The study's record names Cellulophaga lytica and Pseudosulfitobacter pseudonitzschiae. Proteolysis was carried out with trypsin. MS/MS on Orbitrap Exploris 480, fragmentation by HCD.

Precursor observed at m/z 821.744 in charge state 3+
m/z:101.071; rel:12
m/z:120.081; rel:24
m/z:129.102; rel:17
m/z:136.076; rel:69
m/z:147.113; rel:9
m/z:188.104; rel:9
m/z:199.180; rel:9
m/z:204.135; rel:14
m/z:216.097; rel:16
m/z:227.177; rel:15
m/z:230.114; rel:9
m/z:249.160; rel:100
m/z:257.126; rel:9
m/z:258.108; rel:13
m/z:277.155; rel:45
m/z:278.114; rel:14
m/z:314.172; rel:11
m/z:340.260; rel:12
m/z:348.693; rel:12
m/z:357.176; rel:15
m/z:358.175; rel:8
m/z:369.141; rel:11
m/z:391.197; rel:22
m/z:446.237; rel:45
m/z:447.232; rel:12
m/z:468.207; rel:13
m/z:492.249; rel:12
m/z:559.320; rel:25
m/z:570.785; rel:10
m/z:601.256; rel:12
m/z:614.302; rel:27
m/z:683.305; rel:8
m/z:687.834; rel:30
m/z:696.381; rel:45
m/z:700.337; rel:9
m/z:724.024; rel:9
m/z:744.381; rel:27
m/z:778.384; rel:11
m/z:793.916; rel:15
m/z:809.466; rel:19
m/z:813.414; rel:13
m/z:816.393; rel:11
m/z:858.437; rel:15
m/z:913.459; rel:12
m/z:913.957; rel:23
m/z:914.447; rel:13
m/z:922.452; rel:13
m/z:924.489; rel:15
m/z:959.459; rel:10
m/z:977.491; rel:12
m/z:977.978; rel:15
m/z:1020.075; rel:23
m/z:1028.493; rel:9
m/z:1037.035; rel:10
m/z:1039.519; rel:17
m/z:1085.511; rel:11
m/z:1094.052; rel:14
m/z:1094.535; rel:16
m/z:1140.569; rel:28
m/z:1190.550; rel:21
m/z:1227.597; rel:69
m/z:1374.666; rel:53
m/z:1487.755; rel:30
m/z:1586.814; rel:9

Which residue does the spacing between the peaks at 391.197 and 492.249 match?
The difference is 101.052, which corresponds to threonine (T), residue mass 101.048.

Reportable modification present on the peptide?
No modifications to list.

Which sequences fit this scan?
#1 IYNTQQEVLFSTDDIHINQGK (99%)

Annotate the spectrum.
y1 +K	147.113
y2 +G	204.135
y4 +NQ	446.237
y5 +I	559.320
y6 +H	696.381
y6(2+)	348.693
y7 +I	809.466
y8 +D	924.489
y9 +D	1039.519
y10 +T	1140.569
y10(2+)	570.785
y11 +S	1227.597
y11(2+)	614.302
y12 +F	1374.666
y12(2+)	687.834
y13 +L	1487.755
y13(2+)	744.381
y14 +V	1586.814
y14(2+)	793.916
y15(2+) +E	858.437
y19(2+)	1094.052
b2 +IY	277.155
b3 +N	391.197
b4 +T	492.249
y1-H2O	129.102
y16-H2O(2+)	913.459
y16-NH3(2+)	913.957
y17-H2O(2+)	977.491
y17-NH3(2+)	977.978
y18-NH3(2+)	1028.493
b8-NH3	959.459
a2	249.160
NT-CO internal	188.104
NT internal	216.097
TQ internal	230.114
QQ internal	257.126
QE internal	258.108
YN internal	278.114
QEV internal	357.176
TQQ internal	358.175
imm Q	101.071
imm F	120.081
imm Y	136.076

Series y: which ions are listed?
y1, y2, y4, y5, y6, y7, y8, y9, y10, y11, y12, y13, y14, y15 and y19.

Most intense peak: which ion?
m/z 249.160 is identified as a2, representing the first 2 residues (IY), charge 1+, minus CO.

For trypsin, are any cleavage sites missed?
The peptide contains none.

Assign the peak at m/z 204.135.
m/z 204.135 is y2: the last 2 residues (GK), charge 1+.